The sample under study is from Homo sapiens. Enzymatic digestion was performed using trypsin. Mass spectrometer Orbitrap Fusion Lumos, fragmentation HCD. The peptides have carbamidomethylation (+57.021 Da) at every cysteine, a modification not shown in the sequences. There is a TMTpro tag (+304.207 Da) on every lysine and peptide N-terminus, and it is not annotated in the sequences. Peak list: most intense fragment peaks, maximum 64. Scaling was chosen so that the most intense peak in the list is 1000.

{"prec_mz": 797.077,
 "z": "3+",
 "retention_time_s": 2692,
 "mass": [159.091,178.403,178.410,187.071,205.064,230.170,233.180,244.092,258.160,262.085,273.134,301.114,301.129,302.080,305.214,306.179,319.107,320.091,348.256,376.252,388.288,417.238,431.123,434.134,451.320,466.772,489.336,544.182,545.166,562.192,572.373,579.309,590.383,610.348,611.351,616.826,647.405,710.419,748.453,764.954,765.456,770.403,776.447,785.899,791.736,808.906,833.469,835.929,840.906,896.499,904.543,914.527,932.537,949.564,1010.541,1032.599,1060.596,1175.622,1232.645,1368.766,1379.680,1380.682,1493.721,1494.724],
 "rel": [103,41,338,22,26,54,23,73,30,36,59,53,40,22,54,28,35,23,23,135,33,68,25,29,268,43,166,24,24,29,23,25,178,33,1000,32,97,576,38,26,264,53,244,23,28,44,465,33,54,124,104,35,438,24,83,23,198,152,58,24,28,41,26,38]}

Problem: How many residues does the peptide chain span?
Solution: It contains 16 residues.

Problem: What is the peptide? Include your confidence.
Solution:
* ALTGEGVQDGM(+15.99)NWVCK	almost certain

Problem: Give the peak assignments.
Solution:
ion	m/z
immonium W	159.09
GE internal	187.07
GM(+15.99) internal	205.06
QD internal	244.09
M(+15.99)N internal	262.09
NW-CO internal	273.13
QDG internal	301.11
NW internal	301.13
tag ion	305.21
y2++	306.18
GM(+15.99)N internal	319.11
DGM(+15.99) internal	320.09
a1	348.26
b1	376.25
DGM(+15.99)N internal	434.13
y1	451.32
b2	489.34
b3-H2O	572.37
b3	590.38
y2	611.35
b4	647.41
y3	710.42
a5	748.45
b5	776.45
b6	833.47
y4	896.50
a7	904.54
b7-H2O	914.53
b7	932.54
y5	1010.54
a8	1032.60
b8	1060.60
b9	1175.62
b10	1232.65
b11	1379.68
b11 isotope	1380.68
b12	1493.72
b12 isotope	1494.72

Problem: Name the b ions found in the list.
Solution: b1, b2, b3, b4, b5, b6, b7, b8, b9, b10, b11 and b12.

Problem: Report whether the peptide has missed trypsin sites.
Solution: No.

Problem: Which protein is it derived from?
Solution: ADP-ribosylation factor-like protein 3 (ARL3, P36405), residues 160 to 175.